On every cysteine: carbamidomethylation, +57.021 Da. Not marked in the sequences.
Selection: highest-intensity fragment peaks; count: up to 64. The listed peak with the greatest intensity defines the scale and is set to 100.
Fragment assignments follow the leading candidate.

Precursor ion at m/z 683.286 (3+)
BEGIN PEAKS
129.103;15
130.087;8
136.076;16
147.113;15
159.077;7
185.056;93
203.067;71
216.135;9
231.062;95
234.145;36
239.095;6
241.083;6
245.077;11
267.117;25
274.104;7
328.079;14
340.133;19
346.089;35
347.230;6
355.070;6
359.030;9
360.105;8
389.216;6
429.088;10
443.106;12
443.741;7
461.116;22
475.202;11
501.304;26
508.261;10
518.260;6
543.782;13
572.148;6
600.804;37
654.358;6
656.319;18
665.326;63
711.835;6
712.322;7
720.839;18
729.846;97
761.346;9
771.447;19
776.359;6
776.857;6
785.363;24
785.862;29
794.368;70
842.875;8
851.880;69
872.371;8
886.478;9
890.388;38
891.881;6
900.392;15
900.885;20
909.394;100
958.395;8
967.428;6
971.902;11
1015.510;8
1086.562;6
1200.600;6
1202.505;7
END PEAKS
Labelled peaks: y1 +K (147.113), y2 +S (234.145), y3 +L (347.230), y5 +PG (501.304), y7 +RN (771.447), y8 +D (886.478), y8++ (443.741), y9 +E (1015.510), y9++ (508.261), y10 +A (1086.562), y10++ (543.782), y11 +N (1200.600), y11++ (600.804), y12++ +E (665.326), y13++ +E (729.846), y14++ +E (794.368), y15++ +D (851.880), y16++ +D (909.394), b2 +DD (231.062), b3 +D (346.089), b4 +D (461.116), y1-H2O (129.103), y1-NH3 (130.087), y2-H2O (216.135), y12-H2O++ (656.319), y13-H2O++ (720.839), y14-H2O++ (785.363), y15-H2O++ (842.875), y16-H2O++ (900.392), y16-NH3++ (900.885), y17-NH3++ (958.395), b3-H2O (328.079), b4-H2O (443.106), b5-H2O (572.148), a2 (203.067), internal DE (245.077), internal DDE (360.105), y14-H2O++ iso1 (785.862)
Proposed sequence: DDDDEEENAEDRNPGLSK, secure, 99%
Modified residues: none | Backbone bonds with an ion: 14 of 17 | Protein match: E3 ubiquitin-protein ligase RNF34 (RNF34, Q969K3) | Residues: 231-248 | Organism: Homo sapiens

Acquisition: The biological material was derived from Homo sapiens. The fragmentation method was HCD.